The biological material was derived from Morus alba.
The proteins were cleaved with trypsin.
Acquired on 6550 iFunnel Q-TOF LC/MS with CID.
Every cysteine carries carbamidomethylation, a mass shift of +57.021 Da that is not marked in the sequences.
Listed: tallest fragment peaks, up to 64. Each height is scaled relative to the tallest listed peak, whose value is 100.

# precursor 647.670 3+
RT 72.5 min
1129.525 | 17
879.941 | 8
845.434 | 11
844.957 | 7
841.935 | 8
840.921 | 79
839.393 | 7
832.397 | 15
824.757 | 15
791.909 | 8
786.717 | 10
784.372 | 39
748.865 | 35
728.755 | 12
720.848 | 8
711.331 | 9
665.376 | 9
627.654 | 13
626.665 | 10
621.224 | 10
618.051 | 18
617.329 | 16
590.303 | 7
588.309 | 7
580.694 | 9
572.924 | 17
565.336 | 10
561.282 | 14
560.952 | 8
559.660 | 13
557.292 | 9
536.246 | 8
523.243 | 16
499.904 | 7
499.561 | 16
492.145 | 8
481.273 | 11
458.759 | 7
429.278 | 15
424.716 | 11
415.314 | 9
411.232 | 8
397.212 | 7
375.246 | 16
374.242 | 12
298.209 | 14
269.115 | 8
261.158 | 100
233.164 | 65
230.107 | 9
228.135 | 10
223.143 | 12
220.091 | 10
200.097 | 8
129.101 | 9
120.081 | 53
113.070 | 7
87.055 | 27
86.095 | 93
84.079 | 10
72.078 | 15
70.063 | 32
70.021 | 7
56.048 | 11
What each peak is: y9 = 1129.525; y13++ = 748.865; y14++ = 784.372; y15++ = 840.921; b2 = 261.158; b3 = 374.242; y12-H2O++ = 711.331; y15-NH3++ = 832.397; a2 = 233.164; internal LLA = 298.209; imm P = 70.063; imm V = 72.078; imm L/I = 86.095; imm N = 87.055; imm F = 120.081
Peptide: FLLAGPNVIESEDHIMR
Confidence: 50%